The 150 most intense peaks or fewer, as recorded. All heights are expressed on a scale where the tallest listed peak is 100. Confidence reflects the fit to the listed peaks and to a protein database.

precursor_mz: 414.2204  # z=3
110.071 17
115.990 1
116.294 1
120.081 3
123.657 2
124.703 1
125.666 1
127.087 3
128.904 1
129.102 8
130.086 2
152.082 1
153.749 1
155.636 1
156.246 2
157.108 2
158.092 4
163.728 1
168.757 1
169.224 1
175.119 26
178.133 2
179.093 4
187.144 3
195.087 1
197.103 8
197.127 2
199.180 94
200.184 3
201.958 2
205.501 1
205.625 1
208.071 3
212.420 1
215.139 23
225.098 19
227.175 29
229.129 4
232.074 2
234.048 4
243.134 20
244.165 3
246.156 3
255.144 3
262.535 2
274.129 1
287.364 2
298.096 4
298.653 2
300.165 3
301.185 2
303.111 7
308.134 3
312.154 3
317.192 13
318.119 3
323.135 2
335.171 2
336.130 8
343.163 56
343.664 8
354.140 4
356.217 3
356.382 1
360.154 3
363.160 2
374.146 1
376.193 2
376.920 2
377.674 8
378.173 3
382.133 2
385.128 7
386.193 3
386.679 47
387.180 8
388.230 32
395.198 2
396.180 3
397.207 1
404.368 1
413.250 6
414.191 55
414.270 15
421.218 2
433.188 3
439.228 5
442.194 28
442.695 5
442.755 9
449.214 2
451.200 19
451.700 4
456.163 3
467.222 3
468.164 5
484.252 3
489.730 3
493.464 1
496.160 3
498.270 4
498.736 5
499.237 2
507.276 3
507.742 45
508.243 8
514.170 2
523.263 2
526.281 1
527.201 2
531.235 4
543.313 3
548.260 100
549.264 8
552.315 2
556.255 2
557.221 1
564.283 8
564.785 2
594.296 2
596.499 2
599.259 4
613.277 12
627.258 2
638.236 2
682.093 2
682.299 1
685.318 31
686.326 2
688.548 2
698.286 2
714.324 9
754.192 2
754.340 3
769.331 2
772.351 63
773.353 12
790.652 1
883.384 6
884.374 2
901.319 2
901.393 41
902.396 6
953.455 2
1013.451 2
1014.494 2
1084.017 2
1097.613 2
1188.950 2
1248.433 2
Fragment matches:
175.119,y1
246.156,y2
317.192,y3
388.230,y4
548.260,y5
685.318,y6
343.163,y6^2
772.351,y7
386.679,y7^2
901.393,y8
451.200,y8^2
507.742,y9^2
564.283,y10^2
227.175,b2
157.108,y1-H2O
158.092,y1-NH3
229.129,y2-NH3
300.165,y3-NH3
531.235,y5-NH3
754.340,y7-H2O
377.674,y7-H2O^2
883.384,y8-H2O
884.374,y8-NH3
442.194,y8-H2O^2
498.736,y9-H2O^2
199.180,a2
197.103,SH-CO internal
215.139,LE-CO internal
225.098,SH internal
232.074,C[+57.0215]A internal
243.134,LE internal
298.096,HC[+57.0215] internal
303.111,C[+57.0215]AA internal
336.130,ESH-H2O internal
354.140,ESH internal
356.217,LLE internal
374.146,C[+57.0215]AAA internal
385.128,SHC[+57.0215] internal
456.163,SHC[+57.0215]A internal
467.222,LESH internal
514.170,ESHC[+57.0215] internal
110.071,imm H
200.184,a2+i
343.664,y6^2+i
378.173,y7-H2O^2+i
387.180,y7^2+i
442.695,y8-H2O^2+i
451.700,y8^2+i
499.237,y9-H2O^2+i
508.243,y9^2+i
549.264,y5+i
564.785,y10^2+i
686.326,y6+i
773.353,y7+i
902.396,y8+i
Putative peptide: LLLESHC[+57.0215]AAAR (99%)
Modifications: carbamidomethylation on C7; Theoretical neutral mass: 1239.6394 Da; Mass error: -0.0 ppm; Backbone bonds with an ion: 10 of 10; Protein match: Myelin-associated glycoprotein (MAG, P20916)

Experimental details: In terms of species, the sample is from Homo sapiens. Sample details: clinical group: histologically normal; time: adult; material: frontal cortex; extract: basic reversed-phase peptide fractionation; method: basic reversed-phase fractionation, LTQ Orbitrap Elite; fraction: 16. Fragmented using HCD.